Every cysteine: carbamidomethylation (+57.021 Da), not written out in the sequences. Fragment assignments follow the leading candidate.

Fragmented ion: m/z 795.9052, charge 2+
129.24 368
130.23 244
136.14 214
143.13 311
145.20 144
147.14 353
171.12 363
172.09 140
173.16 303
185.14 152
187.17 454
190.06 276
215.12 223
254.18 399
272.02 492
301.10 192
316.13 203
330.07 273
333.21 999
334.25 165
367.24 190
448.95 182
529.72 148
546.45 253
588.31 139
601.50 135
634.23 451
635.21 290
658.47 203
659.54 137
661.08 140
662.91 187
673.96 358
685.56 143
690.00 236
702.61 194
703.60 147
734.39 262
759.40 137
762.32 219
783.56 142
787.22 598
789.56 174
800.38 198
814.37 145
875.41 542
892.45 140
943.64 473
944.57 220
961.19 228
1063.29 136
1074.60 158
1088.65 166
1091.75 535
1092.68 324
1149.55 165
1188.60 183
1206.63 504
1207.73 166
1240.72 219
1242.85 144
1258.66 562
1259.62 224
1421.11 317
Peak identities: 147.14: y1 +K, 333.21: y2 +W, 634.23: y5 +ADD, 762.32: y6 +K, 875.41: y7 +L, 1091.75: y9 +TD, 546.45: y9++, 1206.63: y10 +D, 171.12: b2 +GL, 272.02: b3 +T, 601.50: b6 +LDT, 1258.66: b12, 129.24: y1-H2O, 316.13: y2-NH3, 1074.60: y9-NH3, 1188.60: y10-H2O, 254.18: b3-H2O, 367.24: b4-H2O, 1240.72: b12-H2O, 143.13: a2, 787.22: parent-H2O++, 1092.68: y9 M+1, 1207.73: y10 M+1, 1259.62: b12 M+1
Assignment: GLTLDTDLKADDWK, probability 99%
Modifications: none
Calculated monoisotopic mass: 1589.7937 Da
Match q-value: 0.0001
Stretches of unproven order: G1-L2, A10-D12

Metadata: Taxon: Methylorubrum extorquens PA1. Sample conditions: strain: PA1; material: bacterial cells; setting: in planta (Arabidopsis thaliana phyllosphere). Proteolysis: trypsin. Acquired on Orbitrap Fusion with HCD. Fragment masses are of low resolution, good to about 0.5 m/z.